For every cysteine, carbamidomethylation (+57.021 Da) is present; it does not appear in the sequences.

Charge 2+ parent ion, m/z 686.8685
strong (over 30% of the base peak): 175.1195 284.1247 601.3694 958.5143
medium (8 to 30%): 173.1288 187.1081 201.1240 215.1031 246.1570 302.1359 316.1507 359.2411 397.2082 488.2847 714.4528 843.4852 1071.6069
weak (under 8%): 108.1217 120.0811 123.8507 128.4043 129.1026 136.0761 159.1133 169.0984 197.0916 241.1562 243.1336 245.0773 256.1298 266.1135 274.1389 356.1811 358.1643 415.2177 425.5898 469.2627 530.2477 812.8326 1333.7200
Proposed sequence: (fo)-SVSLDEIIEIAR
Certainty: high, 85%
PTMs: formylation on the N-terminus; Elemental formula: C59H101N15O22; Monoisotopic mass: 1371.7246 Da; Intensity explained: 86%; Bond coverage: 10 of 11; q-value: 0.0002; Protein: 60S ribosomal protein L12 (SMACR_04007, A0A8S8ZKE5); Protein positions: 103-114; Species: Sordaria macrospora; Precursor neutral mass: 1371.722 Da
Peak annotations:
internal-SL-CO	173.1288
y1	175.1195
a2	187.1081
b2-H2O	197.0916
internal-SL	201.1240
b2	215.1031
internal-EI	243.1336
internal-DE	245.0773
y2	246.1570
a3	274.1389
b3-H2O	284.1247
b3	302.1359
internal-SLD	316.1507
internal-LDE	358.1643
y3	359.2411
b4-H2O	397.2082
b4	415.2177
y4	488.2847
b5	530.2477
y5	601.3694
y6	714.4528
y8	958.5143
y9	1071.6069

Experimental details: Sample: Sordaria macrospora. Sample conditions: material: mycelium, biotin affinity-enriched proteins; medium: Biomalt maize medium. The proteins underwent trypsin digestion. Source instrument: Q Exactive HF. Fragment m/z values are singly charged equivalents where a charge could be assigned, and as recorded otherwise.